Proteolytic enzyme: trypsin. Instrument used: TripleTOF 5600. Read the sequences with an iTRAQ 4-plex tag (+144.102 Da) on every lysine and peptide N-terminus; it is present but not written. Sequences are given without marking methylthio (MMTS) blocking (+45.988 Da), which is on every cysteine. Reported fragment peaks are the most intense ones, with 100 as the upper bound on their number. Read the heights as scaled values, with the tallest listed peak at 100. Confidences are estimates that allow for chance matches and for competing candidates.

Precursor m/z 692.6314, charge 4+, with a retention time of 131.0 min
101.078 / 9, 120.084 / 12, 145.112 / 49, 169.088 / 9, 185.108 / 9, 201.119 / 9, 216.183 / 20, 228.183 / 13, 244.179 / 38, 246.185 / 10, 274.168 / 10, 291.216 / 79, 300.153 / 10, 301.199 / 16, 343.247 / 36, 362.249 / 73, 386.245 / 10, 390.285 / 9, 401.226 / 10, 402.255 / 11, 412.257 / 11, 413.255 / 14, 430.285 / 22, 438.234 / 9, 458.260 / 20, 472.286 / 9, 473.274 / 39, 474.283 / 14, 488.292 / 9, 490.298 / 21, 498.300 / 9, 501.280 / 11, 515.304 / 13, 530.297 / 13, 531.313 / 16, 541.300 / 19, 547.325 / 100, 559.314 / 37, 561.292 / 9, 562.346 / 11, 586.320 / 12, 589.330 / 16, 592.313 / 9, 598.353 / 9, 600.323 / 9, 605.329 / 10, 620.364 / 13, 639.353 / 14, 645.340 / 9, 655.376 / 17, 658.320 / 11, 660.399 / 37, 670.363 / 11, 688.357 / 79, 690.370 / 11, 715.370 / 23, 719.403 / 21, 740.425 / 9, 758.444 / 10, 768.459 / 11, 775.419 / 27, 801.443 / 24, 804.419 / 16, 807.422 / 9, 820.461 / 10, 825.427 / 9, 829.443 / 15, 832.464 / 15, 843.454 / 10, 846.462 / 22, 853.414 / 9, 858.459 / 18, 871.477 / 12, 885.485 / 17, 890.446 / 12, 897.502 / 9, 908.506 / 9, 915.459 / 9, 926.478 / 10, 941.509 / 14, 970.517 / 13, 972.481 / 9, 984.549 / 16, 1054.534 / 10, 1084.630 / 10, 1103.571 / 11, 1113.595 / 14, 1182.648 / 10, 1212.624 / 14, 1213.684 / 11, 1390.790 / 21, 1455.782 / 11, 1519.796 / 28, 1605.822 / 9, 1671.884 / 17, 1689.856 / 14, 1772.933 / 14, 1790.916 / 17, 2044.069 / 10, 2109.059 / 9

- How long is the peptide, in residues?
  22 residues long.

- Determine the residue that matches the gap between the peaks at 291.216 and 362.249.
  Gap of 71.033 observed, consistent with residue mass 71.037 for alanine (A).

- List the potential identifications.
  VVSEEIGM(+15.99)KLESTTLADLGQAK [very strong]

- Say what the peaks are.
  216.183 a1; 244.179 b1; 274.168 y4++; 291.216 y1; 300.153 int(EIG); 343.247 b2; 362.249 y2; 430.285 b3; 473.274 y3-NH3; 530.297 y4-NH3; 541.300 b4-H2O; 547.325 y4; 559.314 b4; 639.353 b9++; 670.363 b5-H2O; 688.357 b5; 801.443 b6; 829.443 y7-NH3; 846.462 y7; 858.459 b7; 1054.534 b17++; 1390.790 b10; 1519.796 b11; 1689.856 b13-H2O; 1790.916 b14-H2O

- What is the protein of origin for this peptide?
  Chaperonin GroEL (groEL, B5EN19), residues 300 to 321.

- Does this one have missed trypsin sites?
  The peptide has 1, after K9.

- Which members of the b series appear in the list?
  b1, b2, b3, b4, b5, b6, b7, b9, b10, b11 and b17.

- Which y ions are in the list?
  y1, y2, y4 and y7.